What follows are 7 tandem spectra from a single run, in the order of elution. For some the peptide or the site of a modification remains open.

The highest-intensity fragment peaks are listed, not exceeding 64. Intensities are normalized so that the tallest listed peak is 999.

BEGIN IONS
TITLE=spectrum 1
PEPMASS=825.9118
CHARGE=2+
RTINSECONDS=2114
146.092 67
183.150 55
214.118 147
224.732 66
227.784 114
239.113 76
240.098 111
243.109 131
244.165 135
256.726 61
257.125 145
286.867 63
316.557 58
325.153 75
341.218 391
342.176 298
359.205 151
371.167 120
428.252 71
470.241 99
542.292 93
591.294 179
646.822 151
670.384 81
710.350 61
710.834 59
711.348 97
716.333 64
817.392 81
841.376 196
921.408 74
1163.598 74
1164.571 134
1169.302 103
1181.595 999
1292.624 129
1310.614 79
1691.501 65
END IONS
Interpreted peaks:
244.165	y2 +PK
341.218	y3 +P
428.252	y4 +S
542.292	y5 +N
670.384	y6 +K
1181.595	y11
591.294	y11^2
214.118	b2 +VN
342.176	b3 +Q
470.241	b4 +Q
1310.614	b12
1163.598	y11-H2O
1164.571	y11-NH3
1292.624	y12-NH3
646.822	y12-NH3^2
710.350	y13-H2O^2
710.834	y13-NH3^2
325.153	b3-NH3
817.392	precursor-NH3^2
243.109	int. NQ
257.125	int. QQ
371.167	int. NQQ
Candidates:
  VNQQPNANDKNSPPK 0.99
Formula: C68H111N23O25 | Monoisotopic mass: 1649.8121 Da | Mass error: -1.9 ppm | Intensity explained: 72% | Bonds covered: 8 of 14 | Residues the ladder does not order: V1-N2, P5-D9, P14-K15

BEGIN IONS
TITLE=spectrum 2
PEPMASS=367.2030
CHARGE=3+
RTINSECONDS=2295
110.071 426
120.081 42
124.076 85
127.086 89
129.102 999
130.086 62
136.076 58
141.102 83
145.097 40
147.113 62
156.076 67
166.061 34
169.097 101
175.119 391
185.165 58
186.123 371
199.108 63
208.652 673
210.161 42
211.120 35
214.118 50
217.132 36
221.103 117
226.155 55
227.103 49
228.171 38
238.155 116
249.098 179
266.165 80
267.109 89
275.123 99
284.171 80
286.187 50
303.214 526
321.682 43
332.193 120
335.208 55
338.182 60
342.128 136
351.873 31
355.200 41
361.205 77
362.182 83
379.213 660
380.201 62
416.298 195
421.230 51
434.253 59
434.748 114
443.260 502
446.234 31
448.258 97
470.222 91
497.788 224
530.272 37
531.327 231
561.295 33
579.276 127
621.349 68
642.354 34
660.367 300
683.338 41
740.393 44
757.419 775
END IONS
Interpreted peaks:
147.113	y1 +K
284.171	y2 +H
421.230	y3 +H
211.120	y3^2
621.349	y5 +SL
267.109	b2 +EH
129.102	y1-H2O
130.086	y1-NH3
249.098	b2-H2O
362.182	b3-H2O
361.205	precursor-H2O^3
110.071	immonium H
Candidates:
  EHLVSLHHK 0.90
Formula: C49H78N16O13 | Monoisotopic mass: 1098.5934 Da | Mass error: -5.7 ppm | Intensity explained: 23% | Bonds covered: 5 of 8 | Residues the ladder does not order: E1-H2, L3-V4, S5-L6
Probably mixed in: NVKPEDIKR (3+, m/z 366.88): y1 175.119, b2 214.118, y2 303.214, y3 416.298, y4 531.327, y5 660.367, b6 683.338, y6 757.419

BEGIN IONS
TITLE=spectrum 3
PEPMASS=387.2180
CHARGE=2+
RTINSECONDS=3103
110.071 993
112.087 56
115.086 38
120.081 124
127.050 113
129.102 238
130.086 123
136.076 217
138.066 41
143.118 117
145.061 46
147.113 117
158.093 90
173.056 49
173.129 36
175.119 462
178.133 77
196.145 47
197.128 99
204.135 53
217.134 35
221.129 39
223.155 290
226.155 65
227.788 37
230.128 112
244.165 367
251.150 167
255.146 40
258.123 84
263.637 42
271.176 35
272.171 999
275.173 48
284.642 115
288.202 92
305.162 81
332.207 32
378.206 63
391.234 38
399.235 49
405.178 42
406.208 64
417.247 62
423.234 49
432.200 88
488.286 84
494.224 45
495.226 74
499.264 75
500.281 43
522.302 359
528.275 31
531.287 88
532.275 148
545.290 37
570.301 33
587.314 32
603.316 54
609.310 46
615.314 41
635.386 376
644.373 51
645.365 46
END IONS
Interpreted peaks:
147.113	y1 +K
204.135	y2 +G
275.173	y3 +A
258.123	b2 +AW
499.264	b4 +LQ
570.301	b5 +A
129.102	y1-H2O
130.086	y1-NH3
609.310	b6-H2O
230.128	a2
Candidates:
  AWLQAGK 0.60

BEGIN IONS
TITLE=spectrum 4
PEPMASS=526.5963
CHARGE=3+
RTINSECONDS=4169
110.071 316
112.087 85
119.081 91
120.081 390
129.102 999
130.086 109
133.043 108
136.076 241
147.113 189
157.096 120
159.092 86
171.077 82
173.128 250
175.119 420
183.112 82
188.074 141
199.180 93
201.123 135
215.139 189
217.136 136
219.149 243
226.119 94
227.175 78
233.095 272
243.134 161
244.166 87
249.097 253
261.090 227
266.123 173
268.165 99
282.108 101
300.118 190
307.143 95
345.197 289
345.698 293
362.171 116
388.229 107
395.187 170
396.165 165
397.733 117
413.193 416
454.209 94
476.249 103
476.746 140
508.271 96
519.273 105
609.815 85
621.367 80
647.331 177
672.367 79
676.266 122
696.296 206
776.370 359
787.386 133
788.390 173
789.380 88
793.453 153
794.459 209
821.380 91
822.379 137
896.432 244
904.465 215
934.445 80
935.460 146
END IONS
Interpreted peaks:
175.119	y1 +R
388.229	y4 +AAA
519.273	y5 +M
647.331	y6 +Q
776.370	y7 +E
904.465	y8 +K
609.815	y11^2 +NSL
261.090	b2 +ME
233.095	a2
112.087	immonium R-NH3
Candidates:
  MEVNSLKEQMAAAR 0.99
Formula: C64H112N20O22S2 | Monoisotopic mass: 1576.7701 Da | Mass error: -1.9 ppm | Intensity explained: 18% | Bonds covered: 8 of 13 | Residues the ladder does not order: M1-E2, N4-L6

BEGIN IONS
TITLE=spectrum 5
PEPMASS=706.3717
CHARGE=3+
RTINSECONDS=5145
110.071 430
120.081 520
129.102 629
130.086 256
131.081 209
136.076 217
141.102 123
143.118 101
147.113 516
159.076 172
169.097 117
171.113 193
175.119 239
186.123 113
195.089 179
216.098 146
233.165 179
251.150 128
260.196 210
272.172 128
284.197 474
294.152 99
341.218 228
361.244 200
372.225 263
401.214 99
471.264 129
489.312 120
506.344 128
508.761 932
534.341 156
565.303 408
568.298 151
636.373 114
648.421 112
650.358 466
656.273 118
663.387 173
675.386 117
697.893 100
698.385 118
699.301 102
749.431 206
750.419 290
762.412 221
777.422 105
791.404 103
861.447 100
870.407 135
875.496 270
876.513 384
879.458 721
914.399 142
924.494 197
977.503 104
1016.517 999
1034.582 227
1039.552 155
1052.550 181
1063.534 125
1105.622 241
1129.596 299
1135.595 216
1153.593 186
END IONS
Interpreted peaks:
175.119	y1 +R
879.458	b17^2
233.165	a2
120.081	immonium F
Candidates:
  FLENVAAAETEKQAALAQGR 0.60
Probably mixed in: IGILHENFQTLK (2+, m/z 706.90): y1 147.113, b2 171.113, y2 260.196, b3 284.197, y3 361.244, b5 534.341, y5 636.373, b6 663.387, y6 750.419, b7 777.422, b8 924.494, y8 1016.517, b9 1052.550, y9 1129.596, b10 1153.593

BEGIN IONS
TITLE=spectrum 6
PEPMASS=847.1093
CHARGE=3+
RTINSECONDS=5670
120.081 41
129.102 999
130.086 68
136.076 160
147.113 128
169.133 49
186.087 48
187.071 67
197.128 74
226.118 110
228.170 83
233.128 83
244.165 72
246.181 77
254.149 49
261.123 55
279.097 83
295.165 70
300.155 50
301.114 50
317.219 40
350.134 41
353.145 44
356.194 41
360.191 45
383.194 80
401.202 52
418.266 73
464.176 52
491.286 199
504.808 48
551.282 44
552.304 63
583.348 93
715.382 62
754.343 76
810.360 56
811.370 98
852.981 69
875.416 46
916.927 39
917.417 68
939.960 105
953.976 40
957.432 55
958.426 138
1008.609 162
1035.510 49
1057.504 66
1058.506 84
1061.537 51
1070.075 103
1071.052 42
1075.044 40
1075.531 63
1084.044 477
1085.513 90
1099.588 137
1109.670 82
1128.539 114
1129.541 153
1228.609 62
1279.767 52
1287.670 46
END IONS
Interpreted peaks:
147.113	y1 +K
244.165	y2 +P
583.348	y5 +PEL
1008.609	y9
504.808	y9^2
1109.670	y10 +T
1279.767	y12 +GI
852.981	y16^2
1070.075	y20^2
187.071	b2 +EG
300.155	b3 +L
401.202	b4 +T
129.102	y1-H2O
130.086	y1-NH3
383.194	b4-H2O
136.076	immonium Y
Candidates:
  EGLTPYSSPQEAGITPVTKPELPK 0.90
Formula: C114H183N27O38 | Monoisotopic mass: 2538.3217 Da | Mass error: -6.2 ppm | Intensity explained: 38% | Bonds covered: 10 of 23 | Residues the ladder does not order: E1-G2, P5-S8, P9-A12, G13-I14, P16-K19, P20-L22

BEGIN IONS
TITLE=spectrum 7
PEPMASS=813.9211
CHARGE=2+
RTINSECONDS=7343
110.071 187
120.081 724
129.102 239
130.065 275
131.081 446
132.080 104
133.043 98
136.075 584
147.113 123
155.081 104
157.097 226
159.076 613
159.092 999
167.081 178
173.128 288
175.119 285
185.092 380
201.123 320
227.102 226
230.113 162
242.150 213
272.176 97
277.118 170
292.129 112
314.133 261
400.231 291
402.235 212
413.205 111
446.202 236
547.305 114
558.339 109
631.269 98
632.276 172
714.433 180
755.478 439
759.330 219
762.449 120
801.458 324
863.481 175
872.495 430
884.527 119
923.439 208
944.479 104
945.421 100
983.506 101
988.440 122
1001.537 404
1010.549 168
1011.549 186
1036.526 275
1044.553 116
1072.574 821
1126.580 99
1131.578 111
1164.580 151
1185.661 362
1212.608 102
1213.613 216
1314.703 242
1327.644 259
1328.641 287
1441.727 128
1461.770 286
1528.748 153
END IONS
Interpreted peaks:
175.119	y1 +R
547.305	y4 +QML
923.439	y7 +NFD
1036.526	y8 +L
1164.580	y9 +Q
1327.644	y10 +Y
201.123	b2 +SL
173.128	a2
120.081	immonium F
136.075	immonium Y
1328.641	y10+i
Candidates:
  SLVYQLNFDQMLR 0.99
Formula: C73H115N19O21S | Monoisotopic mass: 1625.8236 Da | Mass error: +2.5 ppm | Intensity explained: 22% | Bonds covered: 7 of 12 | Residues the ladder does not order: S1-L2, N7-D9, Q10-L12
Probably mixed in: SAAPESPGYQWLSDGSGVFEIAEASGVRPGTK (4+, m/z 813.40): y1 147.113, b2 159.076, b3 230.113, y4 402.235, y5 558.339, y8 801.458, y9 872.495, b10 988.440, y10 1001.537, y11 1072.574, y12 1185.661, y13 1314.703, y14 1461.770

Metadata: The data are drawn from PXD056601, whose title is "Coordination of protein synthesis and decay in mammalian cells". Sample organism: Mus musculus. The protease used was trypsin. The measurements used Orbitrap Exploris 480 as the mass spectrometer and HCD for fragmentation.